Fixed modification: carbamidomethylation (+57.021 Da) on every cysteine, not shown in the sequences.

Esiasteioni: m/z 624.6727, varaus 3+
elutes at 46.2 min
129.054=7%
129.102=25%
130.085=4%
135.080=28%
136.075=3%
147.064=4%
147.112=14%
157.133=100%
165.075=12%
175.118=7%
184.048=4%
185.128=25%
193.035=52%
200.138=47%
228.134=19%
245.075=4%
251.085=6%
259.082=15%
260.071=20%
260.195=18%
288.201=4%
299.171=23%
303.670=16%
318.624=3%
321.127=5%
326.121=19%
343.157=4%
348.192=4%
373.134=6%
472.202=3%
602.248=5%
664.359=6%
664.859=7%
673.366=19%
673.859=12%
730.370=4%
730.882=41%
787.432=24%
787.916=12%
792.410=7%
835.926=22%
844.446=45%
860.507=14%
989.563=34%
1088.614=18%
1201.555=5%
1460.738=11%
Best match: AINIDEQVETLRTELK (almost certain, 99%)
PTMs: none; Chemical formula: C80H138N22O29; Theoretical neutral mass: 1871.0000 Da; Mass error: -2.0 ppm; Bonds covered: 9 of 15
Fragment ions: y1-18 = 129.102; y1-17 = 130.085; y1 = 147.112; a2 = 157.133; b2 = 185.128; int IN-28 = 200.138; int IN = 228.134; int DE = 245.075; y2 = 260.195; b3 = 299.171; int NID = 343.157; int DEQ = 373.134; int NIDE = 472.202; y11-18(2+) = 664.359; y11-17(2+) = 664.859; y11(2+) = 673.366; y12(2+) = 730.882; y13(2+) = 787.432; y14-17(2+) = 835.926; y14(2+) = 844.446; y7 = 860.507; y8 = 989.563; y9 = 1088.614; y12 = 1460.738

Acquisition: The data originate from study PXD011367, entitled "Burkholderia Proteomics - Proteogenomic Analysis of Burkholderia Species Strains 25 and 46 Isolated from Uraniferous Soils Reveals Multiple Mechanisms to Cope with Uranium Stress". The sample was taken from Burkholderia sp. H5.7(2011). Cell pellets lysed in SDS buffer with freeze-thaw and bead beating; SDS-PAGE lanes cut into four sections, in-gel trypsin digestion; nanoLC C18 60 min gradient, Q Exactive HF data-dependent MS/MS; three technical replicates. Sample conditions: strain: SRS-46; genome: SAMN08567954; material: cells; treatment: untreated (no uranium); dose: 0 µM uranium; time: 1 day; medium: 4 M medium with 0.04% yeast extract. Peptides were generated by digestion with trypsin.